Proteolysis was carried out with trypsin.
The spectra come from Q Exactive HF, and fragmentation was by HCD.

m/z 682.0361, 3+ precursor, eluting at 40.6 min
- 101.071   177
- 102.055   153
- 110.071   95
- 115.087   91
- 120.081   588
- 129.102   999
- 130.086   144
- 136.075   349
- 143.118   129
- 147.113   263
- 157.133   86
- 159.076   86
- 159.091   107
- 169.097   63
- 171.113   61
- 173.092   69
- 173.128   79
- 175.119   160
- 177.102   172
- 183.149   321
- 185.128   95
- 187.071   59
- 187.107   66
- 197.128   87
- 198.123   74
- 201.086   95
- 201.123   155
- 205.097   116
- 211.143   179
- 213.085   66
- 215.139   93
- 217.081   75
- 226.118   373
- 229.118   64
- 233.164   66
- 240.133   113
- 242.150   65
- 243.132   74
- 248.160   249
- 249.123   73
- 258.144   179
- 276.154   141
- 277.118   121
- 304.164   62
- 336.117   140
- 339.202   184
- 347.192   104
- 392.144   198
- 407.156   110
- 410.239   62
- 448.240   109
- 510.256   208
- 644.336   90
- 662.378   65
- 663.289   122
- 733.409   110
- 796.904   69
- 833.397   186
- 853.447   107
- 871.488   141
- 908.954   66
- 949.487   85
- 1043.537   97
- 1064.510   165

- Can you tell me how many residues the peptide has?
  Its length is 19 residues.

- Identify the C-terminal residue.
  It is lysine (K).

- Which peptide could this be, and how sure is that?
  * LPQLASELKDSEATLAETK - probable

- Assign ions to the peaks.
  147.113 = y1, 248.160 = y2, 448.240 = y4, 662.378 = y6, 733.409 = y7, 949.487 = y9, 1064.510 = y10, 796.904 = y15++, 853.447 = y16++, 211.143 = b2, 339.202 = b3, 129.102 = y1-H2O, 130.086 = y1-NH3, 644.336 = y12-H2O++, 908.954 = y17-NH3++, 183.149 = a2, 410.239 = internal PQLA, 101.071 = imm. Q, 102.055 = imm. E

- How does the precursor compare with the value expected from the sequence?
  The mass error is +6.3 ppm, as the calculated m/z is 682.0318.

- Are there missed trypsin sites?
  1 (after K9).

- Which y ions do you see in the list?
  y1, y2, y4, y6, y7, y9, y10, y15 and y16.

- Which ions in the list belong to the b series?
  b2 and b3.